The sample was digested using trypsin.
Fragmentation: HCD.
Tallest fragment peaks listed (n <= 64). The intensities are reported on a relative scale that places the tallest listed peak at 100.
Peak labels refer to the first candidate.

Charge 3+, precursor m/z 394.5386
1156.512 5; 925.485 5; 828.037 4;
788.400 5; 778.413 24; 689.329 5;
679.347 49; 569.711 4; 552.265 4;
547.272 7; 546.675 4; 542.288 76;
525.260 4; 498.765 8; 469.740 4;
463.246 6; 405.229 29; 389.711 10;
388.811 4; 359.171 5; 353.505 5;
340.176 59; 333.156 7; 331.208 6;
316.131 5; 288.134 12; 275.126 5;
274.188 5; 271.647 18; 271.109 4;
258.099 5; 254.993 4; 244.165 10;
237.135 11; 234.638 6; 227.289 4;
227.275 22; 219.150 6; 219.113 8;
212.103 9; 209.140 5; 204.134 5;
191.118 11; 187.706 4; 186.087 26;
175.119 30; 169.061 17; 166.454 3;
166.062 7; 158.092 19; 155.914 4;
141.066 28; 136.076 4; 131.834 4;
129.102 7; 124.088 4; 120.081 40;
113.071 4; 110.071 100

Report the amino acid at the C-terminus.
R, that is, arginine.

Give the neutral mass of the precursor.
1180.594 Da; that is (m/z − 1.00728) times 3.

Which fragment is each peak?
y1 = 175.119, y2 = 274.188, y3 = 405.229, y4 = 542.288, y4 2+ = 271.647, y5 = 679.347, y5 2+ = 340.176, y6 = 778.413, y6 2+ = 389.711, y7 = 925.485, y7 2+ = 463.246, y8 2+ = 498.765, b2 = 186.087, y4-NH3 = 525.260, y9-NH3 2+ = 547.272, b2-NH3 = 169.061, a2 = 158.092, internal AF-CO = 191.118, internal VH-CO = 209.140, internal AF = 219.113, internal VH = 237.135, internal HH = 275.126, internal NAF = 333.156, Imm-H = 110.071, Imm-F = 120.081

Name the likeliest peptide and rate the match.
ANAFVHHMVR (confidence 99%)

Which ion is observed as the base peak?
m/z 110.071 is labelled Imm-H, which refers to the immonium ion of histidine.

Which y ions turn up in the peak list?
y1, y2, y3, y4, y5, y6, y7 and y8.